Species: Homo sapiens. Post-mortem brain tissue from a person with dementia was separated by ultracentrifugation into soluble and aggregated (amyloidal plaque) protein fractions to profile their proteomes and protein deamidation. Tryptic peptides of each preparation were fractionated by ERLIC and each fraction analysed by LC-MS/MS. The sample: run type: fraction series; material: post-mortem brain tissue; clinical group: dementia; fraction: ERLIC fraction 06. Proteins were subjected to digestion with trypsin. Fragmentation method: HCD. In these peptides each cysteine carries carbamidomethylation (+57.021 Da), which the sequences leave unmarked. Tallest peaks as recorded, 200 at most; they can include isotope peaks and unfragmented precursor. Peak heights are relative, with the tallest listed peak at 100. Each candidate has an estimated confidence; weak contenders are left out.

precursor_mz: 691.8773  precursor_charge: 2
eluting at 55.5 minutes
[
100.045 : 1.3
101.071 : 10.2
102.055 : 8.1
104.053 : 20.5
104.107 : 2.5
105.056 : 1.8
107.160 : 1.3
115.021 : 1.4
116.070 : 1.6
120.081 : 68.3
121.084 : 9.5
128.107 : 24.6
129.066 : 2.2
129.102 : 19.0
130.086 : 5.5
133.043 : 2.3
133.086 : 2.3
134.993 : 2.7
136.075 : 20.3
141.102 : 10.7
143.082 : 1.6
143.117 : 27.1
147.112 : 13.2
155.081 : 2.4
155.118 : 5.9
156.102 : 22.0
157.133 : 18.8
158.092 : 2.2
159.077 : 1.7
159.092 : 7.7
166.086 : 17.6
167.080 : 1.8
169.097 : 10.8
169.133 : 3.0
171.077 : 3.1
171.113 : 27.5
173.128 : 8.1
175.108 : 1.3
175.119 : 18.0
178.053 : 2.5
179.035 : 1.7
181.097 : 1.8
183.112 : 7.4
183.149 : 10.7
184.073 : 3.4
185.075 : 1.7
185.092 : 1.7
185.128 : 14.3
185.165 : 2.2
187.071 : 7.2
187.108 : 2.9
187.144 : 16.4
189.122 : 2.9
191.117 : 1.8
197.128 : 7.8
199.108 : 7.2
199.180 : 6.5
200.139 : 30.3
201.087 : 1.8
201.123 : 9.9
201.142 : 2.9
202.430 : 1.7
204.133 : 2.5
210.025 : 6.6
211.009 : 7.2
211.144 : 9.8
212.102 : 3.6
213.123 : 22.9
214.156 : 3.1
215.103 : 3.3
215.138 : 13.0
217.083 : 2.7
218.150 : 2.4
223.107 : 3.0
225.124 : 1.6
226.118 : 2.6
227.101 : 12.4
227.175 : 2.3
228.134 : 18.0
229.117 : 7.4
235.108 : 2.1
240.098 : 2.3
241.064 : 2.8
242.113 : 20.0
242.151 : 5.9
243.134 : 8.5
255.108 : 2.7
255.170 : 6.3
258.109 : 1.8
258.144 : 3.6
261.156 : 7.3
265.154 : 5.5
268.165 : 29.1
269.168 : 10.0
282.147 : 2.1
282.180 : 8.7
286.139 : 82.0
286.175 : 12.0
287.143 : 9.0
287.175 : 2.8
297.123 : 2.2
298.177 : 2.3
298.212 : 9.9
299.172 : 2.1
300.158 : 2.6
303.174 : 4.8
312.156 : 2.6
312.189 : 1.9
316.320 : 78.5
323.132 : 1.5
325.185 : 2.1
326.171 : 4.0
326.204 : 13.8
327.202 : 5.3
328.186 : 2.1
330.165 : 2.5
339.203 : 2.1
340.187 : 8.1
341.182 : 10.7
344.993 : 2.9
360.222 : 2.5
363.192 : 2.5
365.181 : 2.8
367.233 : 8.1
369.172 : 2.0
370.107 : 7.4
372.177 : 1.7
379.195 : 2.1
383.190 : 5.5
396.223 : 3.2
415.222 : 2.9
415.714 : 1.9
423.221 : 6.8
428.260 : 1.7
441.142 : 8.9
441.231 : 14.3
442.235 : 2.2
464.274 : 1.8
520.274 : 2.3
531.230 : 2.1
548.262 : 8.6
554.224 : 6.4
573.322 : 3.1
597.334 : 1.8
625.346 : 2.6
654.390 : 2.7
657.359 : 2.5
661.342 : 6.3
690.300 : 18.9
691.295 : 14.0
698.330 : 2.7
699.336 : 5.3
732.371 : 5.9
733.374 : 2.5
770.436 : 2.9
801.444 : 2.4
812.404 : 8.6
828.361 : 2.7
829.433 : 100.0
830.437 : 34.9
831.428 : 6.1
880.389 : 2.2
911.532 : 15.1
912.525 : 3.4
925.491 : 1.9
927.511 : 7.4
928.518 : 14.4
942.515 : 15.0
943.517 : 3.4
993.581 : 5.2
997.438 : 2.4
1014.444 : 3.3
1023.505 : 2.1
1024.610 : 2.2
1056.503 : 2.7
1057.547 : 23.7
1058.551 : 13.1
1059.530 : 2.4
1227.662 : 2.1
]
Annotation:
175.12: y1 +R
303.17: y2 +Q
548.26: y4 +NM
661.34: y5 +L
732.37: y6 +A
829.43: y7 +P
415.22: y7^2+
942.52: y8 +L
1057.55: y9 +D
1227.66: y11 +GL
156.10: b1 +[Acetyl]-I
213.12: b2 +G
326.20: b3 +L
441.23: b4 +D
158.09: y1-NH3
531.23: y4-NH3
812.40: y7-NH3
925.49: y8-NH3
520.27: y9-H2O^2+
423.22: b4-H2O
128.11: a1
185.13: a2
298.21: a3
282.18: int. LPA
286.14: int. GLD
299.17: int. ALN
326.17: int. DLP
396.22: int. PALN
101.07: Imm-Q
104.05: Imm-M
105.06: Imm-M isotope
287.14: int. GLD isotope
442.24: b4 isotope
733.37: y6 isotope
830.44: y7 isotope
943.52: y8 isotope
1058.55: y9 isotope
ID: [Acetyl]-IGLDLPALNMQR
Posterior probability: 99%
Molecular formula: C60H103N17O18S
Monoisotopic mass: 1381.7388 Da
Explained intensity: 35%
Cleavages seen: 10 of 11
Organism: Homo sapiens
Observed mass: 1381.740 Da
Residues whose order the peaks leave open: N9-M10